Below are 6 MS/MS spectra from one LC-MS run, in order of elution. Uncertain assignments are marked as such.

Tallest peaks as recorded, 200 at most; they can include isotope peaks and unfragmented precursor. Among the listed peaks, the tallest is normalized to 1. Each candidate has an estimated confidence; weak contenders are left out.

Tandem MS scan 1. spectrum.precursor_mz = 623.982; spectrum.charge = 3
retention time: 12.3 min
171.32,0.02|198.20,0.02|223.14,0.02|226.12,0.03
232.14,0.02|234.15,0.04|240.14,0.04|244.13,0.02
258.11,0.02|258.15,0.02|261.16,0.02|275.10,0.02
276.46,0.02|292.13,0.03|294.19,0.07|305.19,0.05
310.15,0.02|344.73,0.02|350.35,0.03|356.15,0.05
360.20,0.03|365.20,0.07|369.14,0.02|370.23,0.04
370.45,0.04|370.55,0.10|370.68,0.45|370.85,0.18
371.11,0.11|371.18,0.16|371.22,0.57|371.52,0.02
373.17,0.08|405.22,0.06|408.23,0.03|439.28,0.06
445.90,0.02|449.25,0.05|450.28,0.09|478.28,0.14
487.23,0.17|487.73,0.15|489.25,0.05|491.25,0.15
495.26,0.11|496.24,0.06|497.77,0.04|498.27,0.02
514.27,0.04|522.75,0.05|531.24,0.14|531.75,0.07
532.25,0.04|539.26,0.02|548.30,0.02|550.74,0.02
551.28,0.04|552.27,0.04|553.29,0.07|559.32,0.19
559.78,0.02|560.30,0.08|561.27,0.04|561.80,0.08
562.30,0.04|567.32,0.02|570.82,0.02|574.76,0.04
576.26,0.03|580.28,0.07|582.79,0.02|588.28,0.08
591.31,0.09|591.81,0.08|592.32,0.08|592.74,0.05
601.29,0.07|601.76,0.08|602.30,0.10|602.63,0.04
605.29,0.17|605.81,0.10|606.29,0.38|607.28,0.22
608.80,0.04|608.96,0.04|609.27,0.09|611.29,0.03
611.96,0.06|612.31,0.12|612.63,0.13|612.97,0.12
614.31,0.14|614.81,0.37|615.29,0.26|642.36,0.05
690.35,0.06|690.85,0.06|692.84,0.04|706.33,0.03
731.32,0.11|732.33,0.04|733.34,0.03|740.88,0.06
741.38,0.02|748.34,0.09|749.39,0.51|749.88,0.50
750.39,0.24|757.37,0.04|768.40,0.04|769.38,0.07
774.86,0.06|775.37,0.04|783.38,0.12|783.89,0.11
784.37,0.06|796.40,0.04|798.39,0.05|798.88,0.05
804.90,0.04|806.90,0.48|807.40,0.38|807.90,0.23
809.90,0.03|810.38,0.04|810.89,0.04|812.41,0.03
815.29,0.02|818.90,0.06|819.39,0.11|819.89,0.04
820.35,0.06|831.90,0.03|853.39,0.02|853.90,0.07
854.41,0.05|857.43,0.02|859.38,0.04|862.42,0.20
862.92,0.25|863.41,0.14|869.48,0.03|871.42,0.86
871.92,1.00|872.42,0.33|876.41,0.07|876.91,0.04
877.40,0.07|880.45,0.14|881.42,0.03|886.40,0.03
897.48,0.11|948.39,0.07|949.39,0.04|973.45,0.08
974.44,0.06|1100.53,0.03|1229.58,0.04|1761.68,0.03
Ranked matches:
- KEDLRPSAPQQEGEASK - 99%
Marked peaks: 234.15 [y2], 305.19 [y3], 491.25 [y5], 748.34 [y7], 876.41 [y8], 973.45 [y9], 487.23 [y9^2+], 522.75 [y10^2+], 692.84 [y13^2+], 749.39 [y14^2+], 806.90 [y15^2+], 871.42 [y16^2+], 258.15 [b2], 373.17 [b3], 642.36 [b5], 897.48 [b8], 449.25 [b8^2+], 497.77 [b9^2+], 561.80 [b10^2+], 690.35 [b12^2+], 783.38 [b14^2+], 818.90 [b15^2+], 862.42 [b16^2+], 731.32 [y7-17], 859.38 [y8-17], 740.88 [y14-17^2+], 798.39 [y15-17^2+], 862.92 [y16-17^2+], 240.14 [b2-18], 356.15 [b3-17], 405.22 [b7-17^2+], 880.45 [b8-17], 489.25 [b9-17^2+], 553.29 [b10-17^2+], 774.86 [b14-17^2+], 809.90 [b15-18^2+], 810.38 [b15-17^2+], 853.90 [b16-17^2+], 258.11 [int. GEA], 514.27 [int. EDLR], 690.85 [b12^2+ 13C], 732.33 [y7-17 13C], 741.38 [y14-17^2+ 13C], 749.88 [y14^2+ 13C], 750.39 [y14^2+ 13C2], 783.89 [b14^2+ 13C], 807.40 [y15^2+ 13C], 807.90 [y15^2+ 13C2], 810.89 [b15-17^2+ 13C], 854.41 [b16-17^2+ 13C], 863.41 [y16-17^2+ 13C], 871.92 [y16^2+ 13C], 872.42 [y16^2+ 13C2]

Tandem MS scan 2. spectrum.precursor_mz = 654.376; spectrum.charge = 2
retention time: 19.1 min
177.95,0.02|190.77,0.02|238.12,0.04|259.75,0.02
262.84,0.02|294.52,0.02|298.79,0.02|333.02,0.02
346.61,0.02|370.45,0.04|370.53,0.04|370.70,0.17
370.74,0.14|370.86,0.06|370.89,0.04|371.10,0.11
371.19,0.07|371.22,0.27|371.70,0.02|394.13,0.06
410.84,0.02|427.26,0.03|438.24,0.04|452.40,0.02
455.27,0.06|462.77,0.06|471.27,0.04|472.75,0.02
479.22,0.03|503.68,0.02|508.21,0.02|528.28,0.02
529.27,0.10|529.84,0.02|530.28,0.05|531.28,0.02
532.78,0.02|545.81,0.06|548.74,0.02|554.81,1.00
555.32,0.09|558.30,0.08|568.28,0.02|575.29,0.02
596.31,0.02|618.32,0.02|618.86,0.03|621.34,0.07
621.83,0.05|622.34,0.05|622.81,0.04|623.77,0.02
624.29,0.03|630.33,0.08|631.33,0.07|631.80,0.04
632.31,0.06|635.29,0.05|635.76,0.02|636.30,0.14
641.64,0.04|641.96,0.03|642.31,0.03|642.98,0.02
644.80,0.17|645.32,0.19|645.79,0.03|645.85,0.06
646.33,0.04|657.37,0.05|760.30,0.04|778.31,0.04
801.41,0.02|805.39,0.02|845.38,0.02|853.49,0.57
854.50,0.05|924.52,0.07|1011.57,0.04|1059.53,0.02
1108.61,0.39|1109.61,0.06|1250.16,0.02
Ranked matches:
- AKPSAPVVSGPAAR - 99%
Marked peaks: 471.27 [y5], 558.30 [y6], 657.37 [y7], 853.49 [y9], 427.26 [y9^2+], 924.52 [y10], 462.77 [y10^2+], 1011.57 [y11], 1108.61 [y12], 554.81 [y12^2+], 618.86 [y13^2+], 455.27 [b5], 545.81 [y12-18^2+], 438.24 [b5-17], 645.85 [prec-17^2+], 854.50 [y9 13C], 1109.61 [y12 13C]

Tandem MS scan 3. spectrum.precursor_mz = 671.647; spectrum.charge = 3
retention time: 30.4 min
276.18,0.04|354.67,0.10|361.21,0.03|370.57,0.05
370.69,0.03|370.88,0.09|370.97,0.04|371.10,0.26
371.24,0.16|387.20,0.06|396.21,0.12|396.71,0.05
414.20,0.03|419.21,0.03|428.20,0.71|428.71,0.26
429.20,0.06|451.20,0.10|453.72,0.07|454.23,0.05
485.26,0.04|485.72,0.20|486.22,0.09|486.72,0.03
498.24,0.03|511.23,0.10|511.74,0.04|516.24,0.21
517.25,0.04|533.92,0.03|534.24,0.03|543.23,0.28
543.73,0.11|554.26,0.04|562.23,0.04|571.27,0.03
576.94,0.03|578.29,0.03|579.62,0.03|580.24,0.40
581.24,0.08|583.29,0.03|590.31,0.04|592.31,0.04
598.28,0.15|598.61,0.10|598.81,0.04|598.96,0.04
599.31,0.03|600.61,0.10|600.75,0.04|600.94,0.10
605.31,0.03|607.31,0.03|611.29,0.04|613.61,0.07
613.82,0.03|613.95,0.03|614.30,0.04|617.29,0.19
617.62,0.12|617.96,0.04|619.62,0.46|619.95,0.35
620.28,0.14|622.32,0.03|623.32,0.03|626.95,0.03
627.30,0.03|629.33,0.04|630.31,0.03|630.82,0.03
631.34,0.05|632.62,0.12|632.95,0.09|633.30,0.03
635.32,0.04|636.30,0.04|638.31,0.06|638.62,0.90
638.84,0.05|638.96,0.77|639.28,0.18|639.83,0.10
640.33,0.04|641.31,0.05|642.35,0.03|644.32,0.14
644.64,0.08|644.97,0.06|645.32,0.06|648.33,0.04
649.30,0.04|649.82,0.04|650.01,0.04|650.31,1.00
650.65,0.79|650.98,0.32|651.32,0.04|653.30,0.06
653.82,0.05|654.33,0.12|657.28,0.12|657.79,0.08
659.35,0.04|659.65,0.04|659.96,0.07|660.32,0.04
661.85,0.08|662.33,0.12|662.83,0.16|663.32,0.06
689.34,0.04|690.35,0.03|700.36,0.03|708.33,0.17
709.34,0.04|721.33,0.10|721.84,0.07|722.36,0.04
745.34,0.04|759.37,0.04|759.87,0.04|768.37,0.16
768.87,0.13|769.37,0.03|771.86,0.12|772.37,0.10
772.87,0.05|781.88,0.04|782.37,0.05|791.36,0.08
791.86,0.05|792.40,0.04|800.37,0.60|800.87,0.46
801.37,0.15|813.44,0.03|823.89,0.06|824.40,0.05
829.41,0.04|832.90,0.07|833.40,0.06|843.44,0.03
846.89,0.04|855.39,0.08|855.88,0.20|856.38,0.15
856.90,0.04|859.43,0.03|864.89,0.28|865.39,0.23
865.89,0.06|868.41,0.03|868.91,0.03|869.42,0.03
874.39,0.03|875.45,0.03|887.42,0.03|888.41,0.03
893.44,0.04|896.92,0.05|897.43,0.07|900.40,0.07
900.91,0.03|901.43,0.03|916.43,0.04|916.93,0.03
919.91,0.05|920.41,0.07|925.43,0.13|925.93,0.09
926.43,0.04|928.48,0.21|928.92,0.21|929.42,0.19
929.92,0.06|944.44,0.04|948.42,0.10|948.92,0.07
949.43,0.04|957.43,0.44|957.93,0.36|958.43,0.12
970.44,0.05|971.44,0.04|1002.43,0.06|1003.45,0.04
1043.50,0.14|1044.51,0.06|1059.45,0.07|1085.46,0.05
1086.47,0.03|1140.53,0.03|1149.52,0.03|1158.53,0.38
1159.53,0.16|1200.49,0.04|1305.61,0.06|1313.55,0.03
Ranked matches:
- VGGAEGTKLDDDFKEM(ox)ER - 99%
Marked peaks: 451.20 [y3], 580.24 [y4], 708.33 [y5], 354.67 [y5^2+], 855.39 [y6], 428.20 [y6^2+], 970.44 [y7], 485.72 [y7^2+], 1085.46 [y8], 543.23 [y8^2+], 1200.49 [y9], 600.75 [y9^2+], 1313.55 [y10], 657.28 [y10^2+], 721.33 [y11^2+], 771.86 [y12^2+], 800.37 [y13^2+], 864.89 [y14^2+], 900.40 [y15^2+], 600.61 [y15^3+], 928.92 [y16^2+], 619.62 [y16^3+], 957.43 [y17^2+], 638.62 [y17^3+], 414.20 [b5], 700.36 [b8], 813.44 [b9], 928.48 [b10], 1043.50 [b11], 1158.53 [b12], 1305.61 [b13], 653.30 [b13^2+], 781.88 [b15^2+], 919.91 [b17^2+], 387.20 [y3-64], 516.24 [y4-64], 562.23 [y4-18], 396.21 [y6-64^2+], 419.21 [y6-18^2+], 453.72 [y7-64^2+], 511.23 [y8-64^2+], 768.37 [y13-64^2+], 791.36 [y13-18^2+], 855.88 [y14-18^2+], 868.41 [y15-64^2+], 896.92 [y16-64^2+], 920.41 [y16-17^2+], 925.43 [y17-64^2+], 948.42 [y17-18^2+], 554.26 [b7-18], 1140.53 [b12-18], 846.89 [b16-17^2+], 650.31 [prec-64^3+], 428.71 [y6^2+ 13C], 486.22 [y7^2+ 13C], 543.73 [y8^2+ 13C], 581.24 [y4 13C], 600.94 [y15^3+ 13C], 619.95 [y16^3+ 13C], 620.28 [y16^3+ 13C2], 638.96 [y17^3+ 13C], 650.65 [prec-64^3+ 13C], 650.98 [prec-64^3+ 13C2], 657.79 [y10^2+ 13C], 709.34 [y5 13C], 721.84 [y11^2+ 13C], 768.87 [y13-64^2+ 13C], 769.37 [y13-64^2+ 13C2], 772.37 [y12^2+ 13C], 772.87 [y12^2+ 13C2], 782.37 [b15^2+ 13C], 800.87 [y13^2+ 13C], 801.37 [y13^2+ 13C2], 856.38 [y14-18^2+ 13C], 865.39 [y14^2+ 13C], 865.89 [y14^2+ 13C2], 868.91 [y15-64^2+ 13C], 897.43 [y16-64^2+ 13C], 925.93 [y17-64^2+ 13C], 926.43 [y17-64^2+ 13C2], 929.42 [y16^2+ 13C], 929.92 [y16^2+ 13C2], 948.92 [y17-18^2+ 13C], 949.43 [y17-18^2+ 13C2], 957.93 [y17^2+ 13C], 958.43 [y17^2+ 13C2], 971.44 [y7 13C], 1044.51 [b11 13C], 1086.47 [y8 13C], 1159.53 [b12 13C]

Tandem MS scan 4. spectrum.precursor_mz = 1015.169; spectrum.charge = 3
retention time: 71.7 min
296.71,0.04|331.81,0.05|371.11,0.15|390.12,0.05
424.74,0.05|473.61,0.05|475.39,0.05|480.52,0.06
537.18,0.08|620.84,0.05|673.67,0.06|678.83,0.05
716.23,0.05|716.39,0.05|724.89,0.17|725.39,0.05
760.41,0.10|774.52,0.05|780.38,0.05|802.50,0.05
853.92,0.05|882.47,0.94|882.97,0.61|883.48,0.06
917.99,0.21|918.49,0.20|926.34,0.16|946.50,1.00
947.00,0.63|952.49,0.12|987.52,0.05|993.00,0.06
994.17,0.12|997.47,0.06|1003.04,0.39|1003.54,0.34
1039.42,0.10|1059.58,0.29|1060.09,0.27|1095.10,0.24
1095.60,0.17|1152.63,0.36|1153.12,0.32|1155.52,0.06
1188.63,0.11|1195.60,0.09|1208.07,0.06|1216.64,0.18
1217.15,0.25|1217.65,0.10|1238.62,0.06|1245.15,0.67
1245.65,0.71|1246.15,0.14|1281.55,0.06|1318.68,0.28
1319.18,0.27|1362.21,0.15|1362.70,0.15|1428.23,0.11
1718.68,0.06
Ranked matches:
- (ac)-MM(ox)SFGGADALLGAPFAPLHGGGSLHYALAR - 75%
- (ac)-M(ox)MSFGGADALLGAPFAPLHGGGSLHYALAR - 20%
Marked peaks for the first candidate: 724.89 [y14^2+], 760.41 [y15^2+], 882.47 [y17^2+], 917.99 [y18^2+], 946.50 [y19^2+], 1003.04 [y20^2+], 1059.58 [y21^2+], 1095.10 [y22^2+], 1216.64 [y25^2+], 1245.15 [y26^2+], 1318.68 [y27^2+], 1362.21 [y28^2+], 926.34 [b9], 1039.42 [b10], 390.12 [b3-18], 537.18 [b4-18], 882.97 [y17^2+ 13C], 883.48 [y17^2+ 13C2], 918.49 [y18^2+ 13C], 947.00 [y19^2+ 13C], 1003.54 [y20^2+ 13C], 1095.60 [y22^2+ 13C], 1217.15 [y25^2+ 13C], 1217.65 [y25^2+ 13C2], 1245.65 [y26^2+ 13C], 1246.15 [y26^2+ 13C2], 1319.18 [y27^2+ 13C], 1362.70 [y28^2+ 13C]

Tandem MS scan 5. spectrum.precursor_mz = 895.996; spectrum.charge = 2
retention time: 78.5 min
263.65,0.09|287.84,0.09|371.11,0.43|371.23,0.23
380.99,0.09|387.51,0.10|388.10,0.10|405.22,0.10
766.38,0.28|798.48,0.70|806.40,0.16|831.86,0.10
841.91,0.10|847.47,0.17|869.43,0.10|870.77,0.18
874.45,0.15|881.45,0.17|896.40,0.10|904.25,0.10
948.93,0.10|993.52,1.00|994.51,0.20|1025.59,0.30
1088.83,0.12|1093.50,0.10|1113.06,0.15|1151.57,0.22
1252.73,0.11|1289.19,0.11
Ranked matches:
- (pyro)-QAIGWNINIPALLQEK - 60%
Marked peaks: 798.48 [y7], 1025.59 [y9], 1252.73 [y11], 766.38 [b7], 993.52 [b9]

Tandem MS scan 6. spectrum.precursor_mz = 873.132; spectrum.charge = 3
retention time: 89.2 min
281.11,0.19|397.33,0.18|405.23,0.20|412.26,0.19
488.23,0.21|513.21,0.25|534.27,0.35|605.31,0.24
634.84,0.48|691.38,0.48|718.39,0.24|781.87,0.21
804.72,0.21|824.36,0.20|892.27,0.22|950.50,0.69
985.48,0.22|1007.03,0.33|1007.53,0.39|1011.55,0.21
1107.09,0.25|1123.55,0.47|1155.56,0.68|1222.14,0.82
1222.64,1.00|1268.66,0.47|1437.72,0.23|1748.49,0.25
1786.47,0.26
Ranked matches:
- (pyro)-QFLNRDDIGIILINQYIAEMVR - 90%
Marked peaks: 405.23 [y3], 534.27 [y4], 605.31 [y5], 718.39 [y6], 1123.55 [y9], 985.48 [b8], 1155.56 [b10], 1268.66 [b11], 634.84 [b11^2+], 691.38 [b12^2+], 950.50 [b16^2+], 1007.03 [b17^2+], 1107.09 [b19^2+], 1222.14 [b21^2+], 1007.53 [b17^2+ 13C], 1222.64 [b21^2+ 13C]

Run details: Organism(s): Homo sapiens. Experimental condition: material: cerebral cortex; time: adult. The proteins had been digested by trypsin. The fragmentation method was CID, and the measurements were made on LTQ Orbitrap Velos.